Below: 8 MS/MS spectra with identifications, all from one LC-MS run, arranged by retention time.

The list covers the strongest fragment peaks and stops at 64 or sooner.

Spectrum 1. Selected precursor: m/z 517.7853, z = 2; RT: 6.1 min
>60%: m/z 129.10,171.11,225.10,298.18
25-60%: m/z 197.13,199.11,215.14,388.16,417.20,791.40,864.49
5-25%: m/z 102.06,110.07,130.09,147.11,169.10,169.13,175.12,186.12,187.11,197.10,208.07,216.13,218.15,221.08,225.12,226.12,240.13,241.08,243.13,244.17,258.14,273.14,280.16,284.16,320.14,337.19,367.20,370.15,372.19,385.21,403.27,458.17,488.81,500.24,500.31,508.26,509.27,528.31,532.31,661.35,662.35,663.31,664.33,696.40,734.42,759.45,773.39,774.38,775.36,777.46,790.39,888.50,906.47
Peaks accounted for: 147.11 -> y1, 244.17 -> y2, 734.42 -> y6, 906.47 -> y8, 186.12 -> b2, 791.40 -> b7, 129.10 -> y1-H2O, 130.09 -> y1-NH3, 169.10 -> b2-NH3, 773.39 -> b7-H2O, 774.38 -> b7-NH3, 509.27 -> parent-NH3 2+
Candidates, best first:
1. KGDKTNFPK [90%]
Likely interfering peptide: QLEEEGKAK, charge 2, m/z 516.27; its peaks: 218.15 -> y2, 403.27 -> y4, 500.24 -> b4, 532.31 -> y5, 661.35 -> y6, 790.39 -> y7

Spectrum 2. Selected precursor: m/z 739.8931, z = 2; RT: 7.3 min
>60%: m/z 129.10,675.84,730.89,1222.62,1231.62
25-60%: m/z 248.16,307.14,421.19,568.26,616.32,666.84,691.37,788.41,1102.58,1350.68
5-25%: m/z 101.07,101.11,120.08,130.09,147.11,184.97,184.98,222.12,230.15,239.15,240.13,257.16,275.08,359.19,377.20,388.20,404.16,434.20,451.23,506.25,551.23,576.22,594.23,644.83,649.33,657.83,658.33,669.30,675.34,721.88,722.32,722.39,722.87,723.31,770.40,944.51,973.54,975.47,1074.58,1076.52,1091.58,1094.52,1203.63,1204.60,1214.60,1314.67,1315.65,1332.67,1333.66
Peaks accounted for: 147.11 -> y1, 248.16 -> y2, 377.20 -> y3, 506.25 -> y4, 944.51 -> y8, 1091.58 -> y9, 1222.62 -> y10, 1350.68 -> y11, 675.84 -> y11 2+, 257.16 -> b2, 388.20 -> b3, 691.37 -> b5, 973.54 -> b8, 1102.58 -> b9, 1231.62 -> b10, 616.32 -> b10 2+, 1332.67 -> b11, 666.84 -> b11 2+, 129.10 -> y1-H2O, 130.09 -> y1-NH3, 230.15 -> y2-H2O, 359.19 -> y3-H2O, 1333.66 -> y11-NH3, 239.15 -> b2-H2O, 240.13 -> b2-NH3, 770.40 -> b6-H2O, 1214.60 -> b10-NH3, 1314.67 -> b11-H2O, 1315.65 -> b11-NH3, 657.83 -> b11-H2O 2+, 658.33 -> b11-NH3 2+, 101.11 -> a1, 1074.58 -> a9, 1203.63 -> a10, 730.89 -> parent-H2O 2+, 101.07 -> imm Q, 120.08 -> imm F
Candidates, best first:
1. KQMFRPGKEETK [99%]

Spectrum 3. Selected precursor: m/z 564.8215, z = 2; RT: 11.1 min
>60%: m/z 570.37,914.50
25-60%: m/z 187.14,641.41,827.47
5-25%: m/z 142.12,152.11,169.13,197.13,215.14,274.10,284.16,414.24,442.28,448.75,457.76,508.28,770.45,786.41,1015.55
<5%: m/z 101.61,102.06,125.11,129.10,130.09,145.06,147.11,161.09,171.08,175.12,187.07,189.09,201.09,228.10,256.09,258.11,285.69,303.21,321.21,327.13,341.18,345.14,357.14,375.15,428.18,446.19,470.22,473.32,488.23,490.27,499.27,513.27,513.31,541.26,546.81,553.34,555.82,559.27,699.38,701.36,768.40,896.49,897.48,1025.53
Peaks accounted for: 147.11 -> y1, 303.21 -> y2, 473.32 -> y4, 570.37 -> y5, 285.69 -> y5 2+, 641.41 -> y6, 321.21 -> y6 2+, 770.45 -> y7, 827.47 -> y8, 414.24 -> y8 2+, 914.50 -> y9, 457.76 -> y9 2+, 1015.55 -> y10, 508.28 -> y10 2+, 215.14 -> b2, 488.23 -> b5, 559.27 -> b6, 129.10 -> y1-H2O, 130.09 -> y1-NH3, 553.34 -> y5-NH3, 896.49 -> y9-H2O, 897.48 -> y9-NH3, 448.75 -> y9-H2O 2+, 499.27 -> y10-H2O 2+, 197.13 -> b2-H2O, 284.16 -> b3-H2O, 341.18 -> b4-H2O, 470.22 -> b5-H2O, 541.26 -> b6-H2O, 187.14 -> a2, 555.82 -> parent-H2O 2+, 145.06 -> internal SG, 161.09 -> internal TS-CO, 171.08 -> internal TS-H2O, 187.07 -> internal GE, 189.09 -> internal TS, 201.09 -> internal EA, 256.09 -> internal SGE-H2O, 258.11 -> internal GEA, 274.10 -> internal SGE, 345.14 -> internal SGEA, 375.15 -> internal TSGE, 102.06 -> imm E
Candidates, best first:
1. LTSGEAPGIRK [99%]

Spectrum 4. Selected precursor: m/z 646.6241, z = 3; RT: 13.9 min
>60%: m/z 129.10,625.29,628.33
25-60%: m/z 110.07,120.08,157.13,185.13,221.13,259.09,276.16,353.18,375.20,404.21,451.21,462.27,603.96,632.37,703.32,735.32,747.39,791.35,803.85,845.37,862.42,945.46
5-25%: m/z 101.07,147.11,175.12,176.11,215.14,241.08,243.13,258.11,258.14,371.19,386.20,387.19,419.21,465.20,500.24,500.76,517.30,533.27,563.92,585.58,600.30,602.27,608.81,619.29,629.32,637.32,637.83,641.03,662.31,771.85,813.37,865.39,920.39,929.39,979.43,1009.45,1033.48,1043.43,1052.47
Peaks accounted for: 175.12 -> y1, 462.27 -> y4, 632.37 -> y6, 747.39 -> y7, 862.42 -> y8, 1009.45 -> y9, 602.27 -> y11 2+, 803.85 -> y14 2+, 185.13 -> b2, 735.32 -> b6, 929.39 -> b8, 465.20 -> b8 2+, 945.46 -> y9-CH4SO, 771.85 -> y14-CH4SO 2+, 451.21 -> b4-H2O, 157.13 -> a2, 625.29 -> parent-CH4SO 3+, 258.14 -> internal GIS, 110.07 -> imm H
Candidates, best first:
1. AIM(+15.99)HHEGHM(+15.99)DDGISLSR [99%]

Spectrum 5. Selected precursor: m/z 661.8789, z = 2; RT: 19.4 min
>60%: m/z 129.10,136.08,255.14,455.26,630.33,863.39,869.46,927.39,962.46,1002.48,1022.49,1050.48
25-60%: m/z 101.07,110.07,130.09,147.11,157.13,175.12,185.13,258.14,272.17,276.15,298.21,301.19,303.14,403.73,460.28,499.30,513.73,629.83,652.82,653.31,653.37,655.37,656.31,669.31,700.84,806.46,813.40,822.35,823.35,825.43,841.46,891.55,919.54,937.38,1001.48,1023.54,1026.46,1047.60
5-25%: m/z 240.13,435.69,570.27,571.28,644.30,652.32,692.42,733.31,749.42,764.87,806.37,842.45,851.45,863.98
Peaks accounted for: 147.11 -> y1, 276.15 -> y2, 692.42 -> b6, 806.46 -> b7, 403.73 -> b7 2+, 919.54 -> b8, 460.28 -> b8 2+, 1047.60 -> b9, 129.10 -> y1-H2O, 130.09 -> y1-NH3, 258.14 -> y2-H2O, 891.55 -> a8, 653.37 -> parent-NH3 2+, 101.07 -> imm Q, 110.07 -> imm H
Candidates, best first:
1. TRHLALNLQEK [90%]

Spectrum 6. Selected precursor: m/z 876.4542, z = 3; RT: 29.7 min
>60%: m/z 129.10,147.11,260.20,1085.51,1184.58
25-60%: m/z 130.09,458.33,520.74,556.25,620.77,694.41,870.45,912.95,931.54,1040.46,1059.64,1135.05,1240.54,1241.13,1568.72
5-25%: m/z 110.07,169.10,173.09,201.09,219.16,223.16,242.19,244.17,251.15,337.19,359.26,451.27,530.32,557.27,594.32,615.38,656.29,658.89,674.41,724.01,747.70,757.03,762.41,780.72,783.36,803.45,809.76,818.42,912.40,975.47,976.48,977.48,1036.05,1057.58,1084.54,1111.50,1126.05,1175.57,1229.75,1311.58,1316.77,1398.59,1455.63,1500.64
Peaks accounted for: 147.11 -> y1, 260.20 -> y2, 359.26 -> y3, 458.33 -> y4, 674.41 -> y6, 803.45 -> y7, 931.54 -> y8, 1059.64 -> y9, 530.32 -> y9 2+, 1229.75 -> y11, 615.38 -> y11 2+, 1316.77 -> y12, 658.89 -> y12 2+, 694.41 -> y13 2+, 1036.05 -> y19 2+, 809.76 -> y22 3+, 201.09 -> b2, 557.27 -> b5, 783.36 -> b7, 912.40 -> b8, 1040.46 -> b9, 520.74 -> b9 2+, 1111.50 -> b10, 556.25 -> b10 2+, 1240.54 -> b11, 620.77 -> b11 2+, 1311.58 -> b12, 656.29 -> b12 2+, 1455.63 -> b14, 1568.72 -> b15, 912.95 -> b17 2+, 977.48 -> b18 2+, 1085.51 -> b20 2+, 1135.05 -> b21 2+, 1184.58 -> b22 2+, 1241.13 -> b23 2+, 129.10 -> y1-H2O, 130.09 -> y1-NH3, 242.19 -> y2-H2O, 1126.05 -> b21-H2O 2+, 1175.57 -> b22-H2O 2+, 173.09 -> a2, 870.45 -> parent-H2O 3+
Candidates, best first:
1. AEAERPEEQAEASGLKKETDVVLK [99%]

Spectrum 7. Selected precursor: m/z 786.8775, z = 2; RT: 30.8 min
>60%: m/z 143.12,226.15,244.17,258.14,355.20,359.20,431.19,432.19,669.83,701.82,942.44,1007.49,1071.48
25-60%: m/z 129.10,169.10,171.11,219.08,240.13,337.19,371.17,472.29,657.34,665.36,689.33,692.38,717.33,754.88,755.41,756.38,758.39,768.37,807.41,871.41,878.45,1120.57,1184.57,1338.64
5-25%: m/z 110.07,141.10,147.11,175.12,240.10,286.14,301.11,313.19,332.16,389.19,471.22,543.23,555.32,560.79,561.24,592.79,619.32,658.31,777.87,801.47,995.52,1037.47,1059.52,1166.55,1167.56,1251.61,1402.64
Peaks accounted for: 175.12 -> y1, 359.20 -> y3, 472.29 -> y4, 619.32 -> y5, 756.38 -> y6, 871.41 -> y7, 942.44 -> y8, 1071.48 -> y9, 1184.57 -> y10, 592.79 -> y10 2+, 658.31 -> y11 2+, 1402.64 -> y12, 701.82 -> y12 2+, 171.11 -> b2, 258.14 -> b3, 389.19 -> b4, 555.32 -> y5-CH4SO, 692.38 -> y6-CH4SO, 807.41 -> y7-CH4SO, 878.45 -> y8-CH4SO, 1007.49 -> y9-CH4SO, 1120.57 -> y10-CH4SO, 1166.55 -> y10-H2O, 560.79 -> y10-CH4SO 2+, 1251.61 -> y11-CH4SO, 1338.64 -> y12-CH4SO, 669.83 -> y12-CH4SO 2+, 240.13 -> b3-H2O, 371.17 -> b4-H2O, 1037.47 -> b10-CH4SO, 143.12 -> a2, 754.88 -> parent-CH4SO 2+, 777.87 -> parent-H2O 2+, 332.16 -> internal SML, 110.07 -> imm H, 1167.56 -> y10-H2O isotope
Candidates, best first:
1. AVSMLEADHM(+15.99)LPSR [99%]

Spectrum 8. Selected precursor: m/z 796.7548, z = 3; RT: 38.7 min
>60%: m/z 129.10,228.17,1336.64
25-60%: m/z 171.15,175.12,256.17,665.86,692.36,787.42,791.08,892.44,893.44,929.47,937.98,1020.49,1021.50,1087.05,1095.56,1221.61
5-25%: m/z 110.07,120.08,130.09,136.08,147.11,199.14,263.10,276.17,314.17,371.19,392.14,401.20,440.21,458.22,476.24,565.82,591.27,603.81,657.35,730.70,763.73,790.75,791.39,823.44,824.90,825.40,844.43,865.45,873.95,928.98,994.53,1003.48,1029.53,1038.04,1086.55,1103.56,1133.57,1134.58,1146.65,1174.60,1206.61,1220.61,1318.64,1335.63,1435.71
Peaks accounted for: 175.12 -> y1, 565.82 -> y9 2+, 665.86 -> y11 2+, 823.44 -> y14 2+, 873.95 -> y15 2+, 937.98 -> y16 2+, 994.53 -> y17 2+, 1038.04 -> y18 2+, 692.36 -> y18 3+, 1095.56 -> y19 2+, 730.70 -> y19 3+, 763.73 -> y20 3+, 199.14 -> b2, 314.17 -> b3, 401.20 -> b4, 657.35 -> y11-NH3 2+, 865.45 -> y15-NH3 2+, 928.98 -> y16-H2O 2+, 929.47 -> y16-NH3 2+, 1029.53 -> y18-NH3 2+, 1086.55 -> y19-H2O 2+, 1087.05 -> y19-NH3 2+, 171.15 -> a2, 790.75 -> parent-H2O 3+, 791.08 -> parent-NH3 3+
Candidates, best first:
1. VVDSLQTSLDAETRSRNEVLR [90%]

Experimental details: The sample derives from Homo sapiens. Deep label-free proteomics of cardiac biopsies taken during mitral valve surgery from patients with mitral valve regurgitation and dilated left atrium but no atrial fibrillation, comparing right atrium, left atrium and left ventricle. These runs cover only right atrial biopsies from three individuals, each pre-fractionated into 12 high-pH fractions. Sample conditions: material: right atrium biopsy; clinical group: mitral valve regurgitation; fraction: 3. Digestion enzyme: trypsin. Precursors were fragmented using HCD; instrument: Q Exactive.